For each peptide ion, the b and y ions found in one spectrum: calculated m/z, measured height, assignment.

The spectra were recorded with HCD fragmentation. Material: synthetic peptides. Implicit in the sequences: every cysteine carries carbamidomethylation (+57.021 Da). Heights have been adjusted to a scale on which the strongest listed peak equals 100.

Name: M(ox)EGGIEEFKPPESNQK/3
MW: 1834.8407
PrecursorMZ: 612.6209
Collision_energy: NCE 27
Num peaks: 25
147.113 8 y1
277.085 26 b2
334.107 6 b3
351.674 1 y6++
391.128 5 b4
400.201 73 y7++
464.248 8 y8++
476.246 7 y4
504.212 6 b5
537.783 13 y9++
567.760 1 b10++
602.304 12 y10++
605.289 5 y5
666.825 38 y11++
702.342 18 y6
723.367 7 y12++
751.878 19 y13++
762.297 7 b7
780.389 100 y14++
799.394 95 y7
844.910 19 y15++
909.366 7 b8
927.489 5 y8
1037.461 2 b9
1074.558 4 y9

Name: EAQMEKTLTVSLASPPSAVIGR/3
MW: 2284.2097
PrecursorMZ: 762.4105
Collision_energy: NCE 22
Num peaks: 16
398.737 54 y8++
442.253 11 y9++
609.805 18 b11++
666.347 4 b12++
699.415 14 y7
701.866 25 b13++
745.382 14 b14++
796.468 100 y8
883.500 68 y9
931.455 7 b8
954.537 32 y10
1131.571 7 b10
1154.653 4 y12
1218.604 7 b11
1402.725 4 b13
1489.757 11 b14

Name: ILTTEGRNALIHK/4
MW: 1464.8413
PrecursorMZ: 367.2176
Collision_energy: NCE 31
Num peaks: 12
147.113 46 y1
227.175 18 b2
284.172 64 y2
348.214 5 y6++
397.256 19 y3
454.775 41 y8++
519.296 68 y9++
535.304 10 b10++
569.820 100 y10++
620.344 51 y11++
908.542 4 y8
956.516 32 b9

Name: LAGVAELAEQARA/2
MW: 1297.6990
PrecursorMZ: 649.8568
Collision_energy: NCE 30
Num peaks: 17
185.128 26 b2
242.150 39 b3
246.156 4 y2
317.193 5 y3
341.218 14 b4
412.255 6 b5
445.252 8 y4
541.298 7 b6
574.294 22 y5
645.331 49 y6
654.382 3 b7
758.416 39 y7
887.458 47 y8
958.495 100 y9
1057.564 5 y10
1114.585 27 y11
1185.622 4 y12

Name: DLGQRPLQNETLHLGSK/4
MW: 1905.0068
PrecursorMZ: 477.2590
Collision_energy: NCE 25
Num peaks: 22
147.113 3 y1
229.118 16 b2
271.158 3 y5++
286.140 2 b3
291.166 3 y3
327.700 2 y6++
378.224 3 y7++
404.250 4 y4
446.245 1 y12+++
498.279 4 y13+++
499.767 6 y9++
540.965 10 y14+++
541.309 12 y5
559.973 100 y15+++
563.796 2 y10++
597.667 6 y16+++
654.393 4 y6
668.865 2 y12++
746.915 2 y13++
755.441 8 y7
884.484 2 y8
998.527 5 y9

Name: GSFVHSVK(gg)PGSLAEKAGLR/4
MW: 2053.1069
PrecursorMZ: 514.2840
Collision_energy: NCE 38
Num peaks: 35
145.061 14 b2
175.119 20 y1
208.634 1 y4++
272.682 5 y5++
288.203 1 y2
292.129 5 b3
345.224 23 y3
366.880 10 y11+++
372.722 9 y7++
391.198 3 b4
416.262 54 y4
447.593 2 y12+++
461.246 2 b13+++
472.780 12 y9++
478.751 2 b8++
501.291 28 y10++
528.257 14 b5
544.357 50 y5
549.817 100 y11++
555.313 11 y15+++
588.336 5 y16+++
615.289 18 b6
627.339 2 b18+++
637.358 3 y17+++
666.369 3 y18+++
670.886 10 y12++
673.399 48 y6
714.357 13 b7
744.436 82 y7
763.936 5 y14++
832.466 2 y15++
857.520 18 y8
944.552 16 y9
1001.574 35 y10
1098.627 40 y11

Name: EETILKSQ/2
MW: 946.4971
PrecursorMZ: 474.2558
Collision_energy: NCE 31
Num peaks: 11
147.076 8 y1
234.108 34 y2
259.092 24 b2
294.689 3 y5++
360.140 6 b3
362.203 58 y3
473.224 2 b4
475.287 100 y4
588.372 17 y5
689.419 26 y6
801.435 1 b7